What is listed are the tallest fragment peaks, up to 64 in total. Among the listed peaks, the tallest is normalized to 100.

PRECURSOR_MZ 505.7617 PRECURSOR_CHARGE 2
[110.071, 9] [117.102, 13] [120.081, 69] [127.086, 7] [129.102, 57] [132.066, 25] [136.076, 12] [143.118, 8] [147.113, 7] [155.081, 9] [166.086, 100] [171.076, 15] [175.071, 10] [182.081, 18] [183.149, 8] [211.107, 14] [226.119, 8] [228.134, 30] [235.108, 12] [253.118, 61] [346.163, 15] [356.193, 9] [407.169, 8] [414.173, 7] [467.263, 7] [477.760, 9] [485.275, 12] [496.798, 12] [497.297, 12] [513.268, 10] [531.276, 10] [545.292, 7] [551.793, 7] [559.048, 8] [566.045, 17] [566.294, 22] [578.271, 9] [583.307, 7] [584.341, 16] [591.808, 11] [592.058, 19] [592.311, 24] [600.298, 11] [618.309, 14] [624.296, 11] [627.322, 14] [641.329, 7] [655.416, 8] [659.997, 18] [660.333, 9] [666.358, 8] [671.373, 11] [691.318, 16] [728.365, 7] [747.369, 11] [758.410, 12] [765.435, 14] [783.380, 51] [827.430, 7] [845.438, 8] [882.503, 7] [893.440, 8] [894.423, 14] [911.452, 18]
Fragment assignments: immonium F at 120.081; y(1) at 166.086; internal-SS at 175.071; b(2)-NH3 at 211.107; b(2) at 228.134; y(2)-H2O at 235.108; y(2) at 253.118; b(4)-H2O at 467.263; b(4) at 485.275; b(5) at 584.341; b(6) at 671.373; b(7) at 758.410; b(8)-H2O at 827.430; b(8) at 845.438; y(8)-H2O at 893.440; y(8)-NH3 at 894.423; y(8) at 911.452
Best match: VQKEVSSSF
Assignment confidence: 99%
Modifications: none
Formula: C44H71N11O16
Calculated monoisotopic mass: 1009.5080 Da
Error: +0.8 ppm
Matched intensity: 40%
Bond coverage: 7 of 8
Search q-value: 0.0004
Protein's organism: Homo sapiens
Neutral mass: 1009.509 Da

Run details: Species sampled: Homo sapiens. Enzyme field: none; sample not digested. These are HCD spectra acquired on Orbitrap Fusion Lumos.